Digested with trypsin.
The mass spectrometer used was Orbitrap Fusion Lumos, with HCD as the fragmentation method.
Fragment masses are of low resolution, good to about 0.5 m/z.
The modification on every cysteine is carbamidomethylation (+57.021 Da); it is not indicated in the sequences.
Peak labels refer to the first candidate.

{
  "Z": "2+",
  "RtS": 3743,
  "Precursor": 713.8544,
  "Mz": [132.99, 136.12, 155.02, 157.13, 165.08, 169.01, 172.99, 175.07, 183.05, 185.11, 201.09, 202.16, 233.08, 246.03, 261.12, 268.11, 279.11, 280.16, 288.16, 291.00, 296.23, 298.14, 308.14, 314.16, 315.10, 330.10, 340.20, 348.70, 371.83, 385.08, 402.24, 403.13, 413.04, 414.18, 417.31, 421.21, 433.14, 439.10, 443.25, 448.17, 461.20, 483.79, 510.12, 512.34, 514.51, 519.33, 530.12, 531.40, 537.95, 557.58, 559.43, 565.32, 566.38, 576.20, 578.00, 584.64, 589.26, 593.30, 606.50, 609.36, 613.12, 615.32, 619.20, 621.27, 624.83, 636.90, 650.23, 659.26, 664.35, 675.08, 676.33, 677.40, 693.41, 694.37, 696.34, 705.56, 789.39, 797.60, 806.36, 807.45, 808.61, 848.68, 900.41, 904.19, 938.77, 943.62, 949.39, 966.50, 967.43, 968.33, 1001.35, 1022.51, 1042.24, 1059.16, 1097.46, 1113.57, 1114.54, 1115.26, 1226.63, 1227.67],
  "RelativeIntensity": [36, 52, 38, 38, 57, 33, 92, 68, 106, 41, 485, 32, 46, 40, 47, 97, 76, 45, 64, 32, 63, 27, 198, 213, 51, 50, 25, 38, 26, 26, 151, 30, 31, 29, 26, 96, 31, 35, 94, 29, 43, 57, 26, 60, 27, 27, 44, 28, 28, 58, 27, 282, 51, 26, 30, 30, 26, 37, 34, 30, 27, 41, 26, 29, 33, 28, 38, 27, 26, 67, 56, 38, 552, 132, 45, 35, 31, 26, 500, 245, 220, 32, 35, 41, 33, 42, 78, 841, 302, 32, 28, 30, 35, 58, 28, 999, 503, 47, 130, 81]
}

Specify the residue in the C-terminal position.
Arginine (R)

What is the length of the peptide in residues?
11 residues.

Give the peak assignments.
y8 (1113.57), y7 (966.50), y5 (693.41), y8 13C (1114.54), y6 (806.36), b2 (201.09), y7 13C (967.43), y4 (565.32), y6 13C (807.45), b3 (314.16), y3 (402.24), y5 13C (694.37), y9 (1226.63), b2-H2O (183.05), b4-H2O (443.25), a2 (172.99), y9 13C (1227.67), y1 (175.07), y2 (288.16), b3-H2O (296.23), immonium Y (136.12), y4 13C (566.38), b4 (461.20), y1-H2O (157.13), a5 (593.30), y6-NH3 (789.39), y3 13C (403.13), b5 (621.27)

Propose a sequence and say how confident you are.
EAIFCIQYNIR (prob. 0.90)

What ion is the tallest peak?
The annotation at m/z 1113.57 is y8, which stands for the last 8 residues (FCIQYNIR), charge 1+.

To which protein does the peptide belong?
Myosin-2 (MYH2, Q9UKX2), residues 815 to 825.

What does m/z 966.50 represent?
At m/z 966.50 the ion is y7, which denotes the last 7 residues (CIQYNIR), charge 1+.

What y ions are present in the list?
y1, y2, y3, y4, y5, y6, y7, y8 and y9.